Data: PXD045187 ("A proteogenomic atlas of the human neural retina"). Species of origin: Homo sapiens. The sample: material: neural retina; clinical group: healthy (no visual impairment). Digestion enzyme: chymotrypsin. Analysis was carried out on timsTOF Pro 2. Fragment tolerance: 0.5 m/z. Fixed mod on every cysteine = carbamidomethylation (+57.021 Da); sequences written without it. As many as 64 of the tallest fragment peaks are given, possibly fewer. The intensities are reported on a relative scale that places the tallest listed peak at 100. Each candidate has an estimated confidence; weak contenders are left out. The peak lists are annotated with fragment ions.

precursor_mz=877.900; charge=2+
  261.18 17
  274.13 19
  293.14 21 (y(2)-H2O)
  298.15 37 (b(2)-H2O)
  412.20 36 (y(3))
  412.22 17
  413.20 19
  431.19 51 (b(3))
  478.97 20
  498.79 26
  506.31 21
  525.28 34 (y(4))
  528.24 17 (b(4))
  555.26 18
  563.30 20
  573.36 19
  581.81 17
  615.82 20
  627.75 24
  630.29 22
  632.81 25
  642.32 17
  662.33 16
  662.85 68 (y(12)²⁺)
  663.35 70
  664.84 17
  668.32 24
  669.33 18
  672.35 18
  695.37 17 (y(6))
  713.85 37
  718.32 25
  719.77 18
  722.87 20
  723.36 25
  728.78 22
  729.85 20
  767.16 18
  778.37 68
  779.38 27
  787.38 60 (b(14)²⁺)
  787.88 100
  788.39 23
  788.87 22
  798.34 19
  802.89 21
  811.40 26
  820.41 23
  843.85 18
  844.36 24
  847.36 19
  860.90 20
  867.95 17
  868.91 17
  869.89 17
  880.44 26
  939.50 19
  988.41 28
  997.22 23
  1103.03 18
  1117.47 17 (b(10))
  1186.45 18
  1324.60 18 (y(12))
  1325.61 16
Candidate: EWDPPSHPNGILTEY [secure, 99%]
Modified residues: none
Elemental formula: C80H111N19O26
Theoretical neutral mass: 1753.7948 Da
Explained intensity: 23%
Bonds covered: 7 of 14
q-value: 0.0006
Protein's organism: Homo sapiens
Neutral mass: 1753.785 Da